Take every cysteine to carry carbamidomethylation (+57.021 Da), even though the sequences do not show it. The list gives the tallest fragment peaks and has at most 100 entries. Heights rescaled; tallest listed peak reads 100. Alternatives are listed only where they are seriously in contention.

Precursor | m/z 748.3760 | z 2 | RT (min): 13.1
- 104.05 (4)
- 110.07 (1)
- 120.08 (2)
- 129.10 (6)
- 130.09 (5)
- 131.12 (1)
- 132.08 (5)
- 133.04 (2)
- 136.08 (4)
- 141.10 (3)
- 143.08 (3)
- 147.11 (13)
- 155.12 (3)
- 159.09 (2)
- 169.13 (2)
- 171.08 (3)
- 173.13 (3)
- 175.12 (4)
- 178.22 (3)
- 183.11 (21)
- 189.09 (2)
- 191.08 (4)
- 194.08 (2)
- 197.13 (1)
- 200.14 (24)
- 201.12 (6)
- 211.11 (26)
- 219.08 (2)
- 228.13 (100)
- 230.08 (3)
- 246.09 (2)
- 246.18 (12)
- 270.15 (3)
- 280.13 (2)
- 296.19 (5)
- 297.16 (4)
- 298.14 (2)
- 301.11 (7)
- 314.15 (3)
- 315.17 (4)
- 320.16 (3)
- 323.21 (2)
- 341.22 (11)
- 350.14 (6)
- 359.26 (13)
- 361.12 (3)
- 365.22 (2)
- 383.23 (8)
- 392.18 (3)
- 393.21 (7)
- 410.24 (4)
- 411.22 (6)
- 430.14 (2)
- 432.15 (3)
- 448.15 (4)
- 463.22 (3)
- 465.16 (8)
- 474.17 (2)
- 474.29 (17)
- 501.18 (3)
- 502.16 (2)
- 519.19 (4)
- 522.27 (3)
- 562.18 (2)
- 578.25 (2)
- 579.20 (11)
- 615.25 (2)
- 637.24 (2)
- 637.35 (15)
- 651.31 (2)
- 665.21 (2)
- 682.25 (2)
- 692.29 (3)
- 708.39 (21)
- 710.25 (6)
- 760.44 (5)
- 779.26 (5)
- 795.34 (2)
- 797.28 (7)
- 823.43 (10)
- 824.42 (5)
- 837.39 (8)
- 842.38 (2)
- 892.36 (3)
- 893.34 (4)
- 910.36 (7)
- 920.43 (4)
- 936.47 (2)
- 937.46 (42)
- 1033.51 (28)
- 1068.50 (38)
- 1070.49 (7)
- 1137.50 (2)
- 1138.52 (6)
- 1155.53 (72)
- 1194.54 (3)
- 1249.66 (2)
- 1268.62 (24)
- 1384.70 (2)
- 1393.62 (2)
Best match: LNLSMNDAYDIVK
Chance of being right: 0.99
Modifications: none
Formula: C65H106N16O22S
Theoretical neutral mass: 1494.7388 Da
Mass error: -0.9 ppm
Intensity explained: 70%
Backbone bonds with an ion: 10 of 12
Measured neutral mass: 1494.737 Da
Stretches of unproven order: L1-N2, N6-D7
Labelled peaks:
- 228.13: b2
- 1155.53: y10
- 937.46: y8
- 1068.50: y9
- 211.11: b2-NH3
- 1268.62: y11
- 200.14: a2
- 708.39: y6
- 183.11: internal LS-H2O
- 474.29: y4
- 637.35: y5
- 147.11: y1
- 359.26: y3
- 246.18: y2
- 341.22: b3
- 465.16: internal DAYD
- 301.11: internal NDA
- 201.12: internal LS
- 411.22: b4-NH3
- 350.14: internal DAY
- 129.10: y1-H2O
- 130.09: y1-NH3
- 448.15: internal SMND
- 920.43: y8-NH3
- 191.08: internal SM-CO
- 104.05: imm. M
- 410.24: b4-H2O
- 136.08: imm. Y
- 315.17: internal NLS
- 297.16: internal NLS-H2O
- 463.22: internal AYDI
- 173.13: internal LS-CO
- 230.08: internal ND
- 361.12: internal MND
- 432.15: internal MNDA
- 392.18: internal YDI
- 323.21: b3-H2O
- 219.08: internal SM
- 246.09: internal MN

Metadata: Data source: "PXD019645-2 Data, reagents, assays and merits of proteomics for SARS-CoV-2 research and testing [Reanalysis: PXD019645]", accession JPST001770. Enzyme: trypsin. Spectra were acquired on Orbitrap Fusion Lumos.